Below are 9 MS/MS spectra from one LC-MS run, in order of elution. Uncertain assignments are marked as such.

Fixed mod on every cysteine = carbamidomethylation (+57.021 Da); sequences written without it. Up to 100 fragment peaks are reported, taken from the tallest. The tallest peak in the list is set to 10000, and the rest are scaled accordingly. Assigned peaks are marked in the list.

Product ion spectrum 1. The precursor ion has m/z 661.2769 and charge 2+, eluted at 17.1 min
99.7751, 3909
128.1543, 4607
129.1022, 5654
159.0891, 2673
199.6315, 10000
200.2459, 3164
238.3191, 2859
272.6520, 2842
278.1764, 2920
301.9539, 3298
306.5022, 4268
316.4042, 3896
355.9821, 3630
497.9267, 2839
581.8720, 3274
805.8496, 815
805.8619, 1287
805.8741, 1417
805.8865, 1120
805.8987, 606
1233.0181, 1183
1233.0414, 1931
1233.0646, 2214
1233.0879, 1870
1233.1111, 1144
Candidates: no peptide assigned
Precursor neutral mass: 1320.539 Da

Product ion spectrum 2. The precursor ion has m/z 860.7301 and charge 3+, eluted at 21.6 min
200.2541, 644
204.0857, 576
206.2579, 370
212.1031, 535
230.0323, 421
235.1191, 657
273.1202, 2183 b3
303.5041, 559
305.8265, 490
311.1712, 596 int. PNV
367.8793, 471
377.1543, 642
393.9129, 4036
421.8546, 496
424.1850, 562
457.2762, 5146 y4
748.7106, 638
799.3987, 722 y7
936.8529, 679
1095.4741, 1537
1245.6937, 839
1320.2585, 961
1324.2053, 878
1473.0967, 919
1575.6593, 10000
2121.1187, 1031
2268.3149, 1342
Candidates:
  TGNVNTPHVSNSGSNSNNNNNPNVK (0.60)
Precursor neutral mass: 2579.168 Da

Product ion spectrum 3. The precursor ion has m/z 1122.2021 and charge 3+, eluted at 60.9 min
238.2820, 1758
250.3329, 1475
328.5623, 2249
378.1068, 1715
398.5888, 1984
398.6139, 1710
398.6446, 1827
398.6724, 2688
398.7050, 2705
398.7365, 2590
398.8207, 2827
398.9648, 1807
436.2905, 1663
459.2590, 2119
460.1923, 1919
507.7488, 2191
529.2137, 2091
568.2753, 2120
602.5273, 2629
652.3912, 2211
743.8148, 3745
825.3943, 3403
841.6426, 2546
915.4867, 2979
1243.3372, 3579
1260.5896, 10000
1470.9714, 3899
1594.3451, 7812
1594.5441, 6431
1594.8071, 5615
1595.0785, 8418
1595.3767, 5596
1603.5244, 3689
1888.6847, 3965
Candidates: unidentified
Precursor neutral mass: 3363.584 Da

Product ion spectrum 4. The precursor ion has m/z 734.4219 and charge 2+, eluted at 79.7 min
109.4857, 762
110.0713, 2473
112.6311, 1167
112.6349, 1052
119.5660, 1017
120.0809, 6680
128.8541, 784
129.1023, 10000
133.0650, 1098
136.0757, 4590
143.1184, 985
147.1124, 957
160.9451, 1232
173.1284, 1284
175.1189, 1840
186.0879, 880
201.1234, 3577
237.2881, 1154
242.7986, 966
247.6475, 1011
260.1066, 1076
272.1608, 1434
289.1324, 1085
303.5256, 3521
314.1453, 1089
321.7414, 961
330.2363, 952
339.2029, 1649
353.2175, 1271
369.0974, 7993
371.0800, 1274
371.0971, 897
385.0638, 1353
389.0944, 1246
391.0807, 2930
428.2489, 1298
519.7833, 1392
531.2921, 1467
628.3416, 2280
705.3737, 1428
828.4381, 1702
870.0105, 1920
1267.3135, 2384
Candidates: unassigned
Precursor neutral mass: 1466.829 Da

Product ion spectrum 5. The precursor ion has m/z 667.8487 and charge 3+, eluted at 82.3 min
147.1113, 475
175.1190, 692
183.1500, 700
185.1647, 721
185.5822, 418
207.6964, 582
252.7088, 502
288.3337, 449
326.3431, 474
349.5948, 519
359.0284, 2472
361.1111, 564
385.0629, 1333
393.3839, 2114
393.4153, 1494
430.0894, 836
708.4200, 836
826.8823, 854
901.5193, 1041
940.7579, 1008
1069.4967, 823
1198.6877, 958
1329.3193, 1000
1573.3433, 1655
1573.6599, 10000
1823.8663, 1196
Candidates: no reliable match
Precursor neutral mass: 2000.524 Da

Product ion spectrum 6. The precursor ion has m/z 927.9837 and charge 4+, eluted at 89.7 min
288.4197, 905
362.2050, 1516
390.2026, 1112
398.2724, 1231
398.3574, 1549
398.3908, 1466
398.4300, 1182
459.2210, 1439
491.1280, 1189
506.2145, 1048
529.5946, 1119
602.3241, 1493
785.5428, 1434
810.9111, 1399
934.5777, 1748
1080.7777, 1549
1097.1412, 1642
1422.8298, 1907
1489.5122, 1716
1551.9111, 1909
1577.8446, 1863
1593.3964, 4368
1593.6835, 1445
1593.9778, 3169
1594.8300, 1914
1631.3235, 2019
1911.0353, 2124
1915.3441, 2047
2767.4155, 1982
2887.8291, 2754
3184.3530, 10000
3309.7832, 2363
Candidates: unidentified
Precursor neutral mass: 3707.906 Da

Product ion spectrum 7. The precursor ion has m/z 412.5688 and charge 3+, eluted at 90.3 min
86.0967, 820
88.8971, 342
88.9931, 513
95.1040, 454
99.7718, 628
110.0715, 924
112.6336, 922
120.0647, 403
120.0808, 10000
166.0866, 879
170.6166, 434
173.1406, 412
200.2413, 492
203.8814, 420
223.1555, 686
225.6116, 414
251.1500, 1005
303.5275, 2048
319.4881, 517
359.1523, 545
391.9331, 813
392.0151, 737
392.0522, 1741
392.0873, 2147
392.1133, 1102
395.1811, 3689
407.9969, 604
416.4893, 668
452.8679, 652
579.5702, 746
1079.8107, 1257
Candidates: no reliable match
Precursor neutral mass: 1234.685 Da

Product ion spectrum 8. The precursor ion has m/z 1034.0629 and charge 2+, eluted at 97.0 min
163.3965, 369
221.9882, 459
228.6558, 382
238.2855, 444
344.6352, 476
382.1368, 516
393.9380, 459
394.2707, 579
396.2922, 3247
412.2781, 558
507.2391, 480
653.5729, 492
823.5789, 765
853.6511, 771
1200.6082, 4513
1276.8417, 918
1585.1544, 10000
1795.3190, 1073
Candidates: no reliable match
Precursor neutral mass: 2066.111 Da

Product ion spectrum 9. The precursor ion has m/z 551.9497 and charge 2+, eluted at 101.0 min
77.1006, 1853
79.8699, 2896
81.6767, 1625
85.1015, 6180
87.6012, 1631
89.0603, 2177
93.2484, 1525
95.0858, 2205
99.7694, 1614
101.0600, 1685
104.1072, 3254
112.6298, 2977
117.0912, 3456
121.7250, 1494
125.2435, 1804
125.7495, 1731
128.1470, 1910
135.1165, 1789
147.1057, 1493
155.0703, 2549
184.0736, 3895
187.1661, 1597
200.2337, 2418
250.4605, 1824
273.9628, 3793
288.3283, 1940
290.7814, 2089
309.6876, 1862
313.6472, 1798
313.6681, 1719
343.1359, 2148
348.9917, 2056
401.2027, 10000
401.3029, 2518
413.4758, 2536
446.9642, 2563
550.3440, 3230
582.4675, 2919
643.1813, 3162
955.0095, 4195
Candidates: unidentified
Precursor neutral mass: 1101.885 Da

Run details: Taxonomy: Schistosoma mansoni. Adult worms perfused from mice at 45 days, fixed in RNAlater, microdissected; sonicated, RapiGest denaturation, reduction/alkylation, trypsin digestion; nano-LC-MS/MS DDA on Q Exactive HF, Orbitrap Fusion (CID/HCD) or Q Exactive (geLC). Experimental condition: material: esophageal fragment; time: adult, 45 days after mouse infection. Protease used: trypsin.